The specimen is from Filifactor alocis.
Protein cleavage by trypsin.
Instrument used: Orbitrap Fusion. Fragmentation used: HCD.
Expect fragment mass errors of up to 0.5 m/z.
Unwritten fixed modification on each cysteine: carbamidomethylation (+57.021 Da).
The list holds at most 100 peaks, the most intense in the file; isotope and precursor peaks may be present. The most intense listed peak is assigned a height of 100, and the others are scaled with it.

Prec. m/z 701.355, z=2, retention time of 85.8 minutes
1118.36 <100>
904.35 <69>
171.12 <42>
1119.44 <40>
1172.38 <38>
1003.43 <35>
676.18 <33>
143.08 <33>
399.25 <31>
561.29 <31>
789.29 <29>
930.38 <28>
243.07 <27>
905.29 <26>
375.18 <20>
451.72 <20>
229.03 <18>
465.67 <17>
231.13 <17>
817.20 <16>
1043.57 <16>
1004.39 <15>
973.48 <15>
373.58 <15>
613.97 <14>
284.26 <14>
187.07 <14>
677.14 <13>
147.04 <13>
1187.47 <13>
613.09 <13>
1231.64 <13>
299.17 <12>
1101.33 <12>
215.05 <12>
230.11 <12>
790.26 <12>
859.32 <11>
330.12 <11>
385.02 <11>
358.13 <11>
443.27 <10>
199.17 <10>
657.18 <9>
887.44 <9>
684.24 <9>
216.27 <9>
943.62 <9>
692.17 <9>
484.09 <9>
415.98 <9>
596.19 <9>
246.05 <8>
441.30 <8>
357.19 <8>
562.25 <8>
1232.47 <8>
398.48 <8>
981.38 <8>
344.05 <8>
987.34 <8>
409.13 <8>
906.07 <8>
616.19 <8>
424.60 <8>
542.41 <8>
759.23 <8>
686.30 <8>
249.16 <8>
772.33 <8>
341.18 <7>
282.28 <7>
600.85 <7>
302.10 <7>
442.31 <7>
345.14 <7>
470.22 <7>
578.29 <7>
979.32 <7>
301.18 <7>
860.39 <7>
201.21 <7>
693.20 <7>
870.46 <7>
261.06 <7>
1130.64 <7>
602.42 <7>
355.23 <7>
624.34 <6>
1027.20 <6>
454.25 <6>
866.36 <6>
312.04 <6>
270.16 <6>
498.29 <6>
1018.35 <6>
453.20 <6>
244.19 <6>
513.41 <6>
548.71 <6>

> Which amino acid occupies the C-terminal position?
Lysine [K].

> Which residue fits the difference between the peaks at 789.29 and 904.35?
The interval measures 115.06 and matches aspartate (D), residue mass 115.03.

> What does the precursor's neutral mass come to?
Evaluating 2 × (m/z − 1.00728) gives 1400.695 Da.

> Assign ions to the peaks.
a2 (143.08) | y1 (147.04) | b2 (171.12) | y2-18 (243.07) | y2 (261.06) | b3 (284.26) | y3-18 (357.19) | y3-17 (358.13) | y3 (375.18) | b4 (399.25) | a5 (470.22) | b5 (498.29) | y4 (561.29) | y4 13C (562.25) | b6 (613.09) | y5 (676.18) | y5 13C (677.14) | prec-18(2+) (692.17) | y6-17 (772.33) | y6 (789.29) | y6 13C (790.26) | y7 (904.35) | y7 13C (905.29) | y8 (1003.43) | y8 13C (1004.39) | y9 (1118.36) | y9 13C (1119.44) | y10 (1231.64) | y10 13C (1232.47)

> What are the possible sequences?
GLIDVDLDWNNK [high]

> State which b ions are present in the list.
b2, b3, b4, b5 and b6.